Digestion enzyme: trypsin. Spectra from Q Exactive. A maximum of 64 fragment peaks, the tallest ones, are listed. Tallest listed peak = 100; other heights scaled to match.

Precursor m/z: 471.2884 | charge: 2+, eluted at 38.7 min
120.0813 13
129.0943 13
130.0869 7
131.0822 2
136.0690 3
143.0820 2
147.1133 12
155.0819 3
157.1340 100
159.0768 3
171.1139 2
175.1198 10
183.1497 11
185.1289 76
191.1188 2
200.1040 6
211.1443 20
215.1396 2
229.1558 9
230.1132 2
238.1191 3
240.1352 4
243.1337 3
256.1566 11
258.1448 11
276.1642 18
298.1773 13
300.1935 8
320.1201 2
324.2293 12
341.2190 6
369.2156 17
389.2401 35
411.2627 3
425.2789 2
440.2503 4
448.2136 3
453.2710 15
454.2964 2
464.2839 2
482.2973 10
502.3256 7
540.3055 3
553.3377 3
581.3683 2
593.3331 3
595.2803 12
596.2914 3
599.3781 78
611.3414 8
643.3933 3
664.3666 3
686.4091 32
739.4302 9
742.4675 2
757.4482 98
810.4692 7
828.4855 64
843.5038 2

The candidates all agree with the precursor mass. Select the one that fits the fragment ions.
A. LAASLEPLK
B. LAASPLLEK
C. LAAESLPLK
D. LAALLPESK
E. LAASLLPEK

B = LAASPLLEK.

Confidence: almost certain
Assigned peaks: 130.0869: y1-17, 131.0822: internal AS-28, 143.0820: internal AA, 147.1133: y1, 157.1340: a2, 159.0768: internal AS, 183.1497: internal PL-28, 185.1289: b2, 211.1443: internal PL, 215.1396: internal LE-28, 230.1132: internal AAS, 243.1337: internal LE, 258.1448: y2-18, 298.1773: internal SPL, 300.1935: y5^2+, 324.2293: internal PLL, 369.2156: internal ASPL, 389.2401: y3, 411.2627: internal SPLL, 440.2503: b5, 453.2710: internal PLLE, 502.3256: y4, 553.3377: b6, 581.3683: y5-18, 599.3781: y5, 686.4091: y6, 739.4302: y7-18, 757.4482: y7, 810.4692: y8-18, 828.4855: y8